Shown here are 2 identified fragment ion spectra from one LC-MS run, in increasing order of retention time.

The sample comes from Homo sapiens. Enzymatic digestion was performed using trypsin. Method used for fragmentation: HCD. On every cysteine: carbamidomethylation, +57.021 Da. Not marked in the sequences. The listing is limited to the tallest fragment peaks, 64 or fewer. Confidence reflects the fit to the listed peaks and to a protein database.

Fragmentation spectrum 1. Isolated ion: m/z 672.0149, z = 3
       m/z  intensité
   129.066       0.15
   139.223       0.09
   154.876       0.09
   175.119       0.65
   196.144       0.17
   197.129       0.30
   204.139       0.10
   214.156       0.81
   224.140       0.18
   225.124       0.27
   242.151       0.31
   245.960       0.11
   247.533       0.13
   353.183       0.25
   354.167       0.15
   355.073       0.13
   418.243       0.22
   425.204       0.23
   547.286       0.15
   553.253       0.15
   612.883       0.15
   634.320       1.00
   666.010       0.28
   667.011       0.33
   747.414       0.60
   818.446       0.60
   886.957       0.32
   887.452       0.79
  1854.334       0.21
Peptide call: QIEAQQNKQQAISEKDR 90%
Neutral mass: 2013.023 Da
Fragment matches: 634.320 is y5; 214.156 is a2; 175.119 is y1; 818.446 is y7; 747.414 is y6; 886.957 is y15(2+); 242.151 is b2; 666.010 is p-18(3+); 225.124 is b2-17; 353.183 is b3-18; 425.204 is b4-17; 418.243 is y3; 224.140 is b2-18; 553.253 is b5-17; 547.286 is y4; 354.167 is b3-17

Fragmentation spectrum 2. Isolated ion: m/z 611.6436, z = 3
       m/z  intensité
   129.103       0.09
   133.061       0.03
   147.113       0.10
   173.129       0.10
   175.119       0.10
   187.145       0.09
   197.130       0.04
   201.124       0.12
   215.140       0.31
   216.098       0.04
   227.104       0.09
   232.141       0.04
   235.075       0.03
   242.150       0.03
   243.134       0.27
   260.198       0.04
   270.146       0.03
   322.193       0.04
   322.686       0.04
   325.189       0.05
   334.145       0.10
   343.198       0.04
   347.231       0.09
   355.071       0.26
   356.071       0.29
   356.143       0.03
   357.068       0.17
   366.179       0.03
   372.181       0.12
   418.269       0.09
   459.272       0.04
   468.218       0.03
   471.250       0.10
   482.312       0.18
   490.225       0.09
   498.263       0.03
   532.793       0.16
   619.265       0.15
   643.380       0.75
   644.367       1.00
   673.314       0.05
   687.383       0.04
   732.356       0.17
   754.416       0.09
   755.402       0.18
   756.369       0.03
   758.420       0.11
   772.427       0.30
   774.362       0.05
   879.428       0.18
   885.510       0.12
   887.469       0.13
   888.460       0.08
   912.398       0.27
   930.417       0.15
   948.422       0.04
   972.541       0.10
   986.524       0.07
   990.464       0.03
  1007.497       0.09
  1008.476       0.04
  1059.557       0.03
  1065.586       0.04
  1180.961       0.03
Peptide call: IEEVSDTSSLQPQ(deam)ASLK 85%; or IEEVSDTSSLQ(deam)PQASLK 10%
The site of the modification is ambiguous.
Neutral mass: 1831.909 Da
Fragment matches under the best match: 644.367 is y6; 215.140 is a2; 772.427 is y7; 243.134 is b2; 755.402 is y7-17; 930.417 is b9-18; 372.181 is b3; 201.124 is y4-17(2+); 885.510 is y8; 471.250 is b4; 147.113 is y1; 972.541 is y9; 754.416 is y7-18; 129.103 is y1-18; 227.104 is internal PQ(deam); 347.231 is y3; 418.269 is y4; 673.314 is b6; 774.362 is b7; 260.198 is y2; 948.422 is b9; 322.686 is y6(2+); 242.150 is internal LQ; 1059.557 is y10; 498.263 is internal PQ(deam)ASL